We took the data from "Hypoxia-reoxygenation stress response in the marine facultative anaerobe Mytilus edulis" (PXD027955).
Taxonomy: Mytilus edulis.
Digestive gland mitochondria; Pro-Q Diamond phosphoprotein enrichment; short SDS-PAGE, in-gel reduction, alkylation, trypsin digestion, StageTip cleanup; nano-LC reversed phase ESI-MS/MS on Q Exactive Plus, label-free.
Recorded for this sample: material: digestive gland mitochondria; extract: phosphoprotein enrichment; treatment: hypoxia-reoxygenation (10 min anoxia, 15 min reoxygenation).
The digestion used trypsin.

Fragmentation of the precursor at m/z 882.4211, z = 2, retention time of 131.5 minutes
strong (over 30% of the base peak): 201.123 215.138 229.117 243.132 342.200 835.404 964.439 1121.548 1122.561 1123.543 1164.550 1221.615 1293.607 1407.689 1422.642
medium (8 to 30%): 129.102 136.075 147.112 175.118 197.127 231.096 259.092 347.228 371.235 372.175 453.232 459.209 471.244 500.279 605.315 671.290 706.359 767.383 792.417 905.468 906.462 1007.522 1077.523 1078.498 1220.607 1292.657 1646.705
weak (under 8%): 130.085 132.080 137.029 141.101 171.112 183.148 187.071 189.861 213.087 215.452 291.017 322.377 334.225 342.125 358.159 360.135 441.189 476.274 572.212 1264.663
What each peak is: b2 229.117 | a2 201.123 | y11 1293.607 | internal-LE 243.132 | y10 1164.550 | y12 1422.642 | internal-LE-CO 215.138 | y8 964.439 | b3 342.200 | y7 835.404 | y6 706.359 | y9 1077.523 | b4-H2O 453.232 | b4 471.244 | internal-LEES 459.209 | internal-ET 231.096 | internal-EE 259.092 | y5 605.315 | internal-LEE 372.175 | y3 347.228 | y1 147.112 | y1-H2O 129.102 | internal-EET-H2O 342.125 | internal-ET-H2O 213.087 | y4 476.274 | y1-NH3 130.085 | internal-EET 360.135
Ranking:
* DLLEESLEETEETVK	near certain
PTMs: none
Formula: C74H122N16O33
Calculated mass: 1762.8360 Da
Error: -4.7 ppm
Explained intensity: 62%
Protein's organism: Mytilus edulis
Precursor neutral mass: 1762.828 Da
Order not fixed by the main ion series: D1-L2, T13-V14